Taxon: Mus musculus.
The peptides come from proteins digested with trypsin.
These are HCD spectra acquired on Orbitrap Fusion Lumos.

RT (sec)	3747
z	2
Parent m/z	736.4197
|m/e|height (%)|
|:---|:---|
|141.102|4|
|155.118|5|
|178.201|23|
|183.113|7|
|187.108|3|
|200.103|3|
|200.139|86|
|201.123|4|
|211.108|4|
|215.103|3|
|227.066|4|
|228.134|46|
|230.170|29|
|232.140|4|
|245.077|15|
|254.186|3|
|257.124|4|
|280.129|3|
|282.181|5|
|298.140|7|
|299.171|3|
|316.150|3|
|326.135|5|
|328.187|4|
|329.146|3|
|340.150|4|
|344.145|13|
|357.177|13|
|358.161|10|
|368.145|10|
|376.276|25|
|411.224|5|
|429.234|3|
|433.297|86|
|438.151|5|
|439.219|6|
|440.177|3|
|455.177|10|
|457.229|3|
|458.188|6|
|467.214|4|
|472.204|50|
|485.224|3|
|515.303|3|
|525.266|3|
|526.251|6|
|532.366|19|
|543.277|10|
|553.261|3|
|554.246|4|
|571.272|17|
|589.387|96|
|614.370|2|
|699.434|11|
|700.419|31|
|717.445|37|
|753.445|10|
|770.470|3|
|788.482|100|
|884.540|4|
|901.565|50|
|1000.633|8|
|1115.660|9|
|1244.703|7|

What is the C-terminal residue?
It is lysine (K).

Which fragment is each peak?
376.28: y1 +K[+229.1629], 433.30: y2 +G, 532.37: y3 +V, 589.39: y4 +G, 717.45: y5 +Q, 788.48: y6 +A, 901.57: y7 +I, 1000.63: y8 +V, 1115.66: y9 +D, 1244.70: y10 +E, 228.13: b2 +NI, 357.18: b3 +E, 472.20: b4 +D, 571.27: b5 +V, 700.42: y5-NH3, 884.54: y7-NH3, 211.11: b2-NH3, 340.15: b3-NH3, 455.18: b4-NH3, 553.26: b5-H2O, 554.25: b5-NH3, 200.14: a2, 543.28: a5, 187.11: internal DV-CO, 200.10: internal AQ, 215.10: internal DV, 227.07: internal ED-H2O, 245.08: internal ED, 257.12: internal AQG, 326.14: internal EDV-H2O, 328.19: internal DVI, 344.15: internal EDV, 358.16: internal IED, 457.23: internal IEDV, 230.17: tag ion

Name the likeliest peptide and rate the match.
NIEDVIAQGVGK[+229.1629] (confidence 0.99)